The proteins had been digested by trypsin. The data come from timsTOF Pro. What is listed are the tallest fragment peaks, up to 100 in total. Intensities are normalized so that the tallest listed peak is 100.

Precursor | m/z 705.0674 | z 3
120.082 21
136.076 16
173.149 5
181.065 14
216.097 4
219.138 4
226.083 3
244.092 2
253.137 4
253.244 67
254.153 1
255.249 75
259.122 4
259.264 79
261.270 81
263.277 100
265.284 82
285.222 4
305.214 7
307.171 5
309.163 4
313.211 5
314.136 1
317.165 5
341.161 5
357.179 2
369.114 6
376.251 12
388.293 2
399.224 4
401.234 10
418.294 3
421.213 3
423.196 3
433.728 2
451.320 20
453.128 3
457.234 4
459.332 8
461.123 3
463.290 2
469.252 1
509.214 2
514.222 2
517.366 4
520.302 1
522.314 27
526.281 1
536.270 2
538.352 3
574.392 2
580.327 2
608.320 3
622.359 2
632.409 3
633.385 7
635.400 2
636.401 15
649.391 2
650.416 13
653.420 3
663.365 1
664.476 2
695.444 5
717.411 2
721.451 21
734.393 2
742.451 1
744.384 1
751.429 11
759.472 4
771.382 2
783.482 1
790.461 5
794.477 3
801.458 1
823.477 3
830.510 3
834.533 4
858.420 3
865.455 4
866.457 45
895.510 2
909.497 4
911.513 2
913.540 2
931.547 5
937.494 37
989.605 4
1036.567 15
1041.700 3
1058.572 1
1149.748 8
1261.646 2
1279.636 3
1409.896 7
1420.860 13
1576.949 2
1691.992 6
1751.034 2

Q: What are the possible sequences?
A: (+304.21)-AFIDDAVQDIAQAK(+304.21)
Reliability: firm

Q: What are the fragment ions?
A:
120.08  imm F
305.21  tag ion
357.18  internal QDI
376.25  b1
451.32  y1
633.39  y3-NH3
636.40  b3
650.42  y3
721.45  y4
751.43  b4
834.53  y5
866.46  b5
909.50  a6
931.55  y6-H2O
937.49  b6
1036.57  b7
1261.65  b9-H2O
1279.64  b9

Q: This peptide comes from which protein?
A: Kelch domain containing 4 (Klhdc4, G3GRV0), residues 575 to 588.

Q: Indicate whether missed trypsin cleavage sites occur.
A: No missed sites.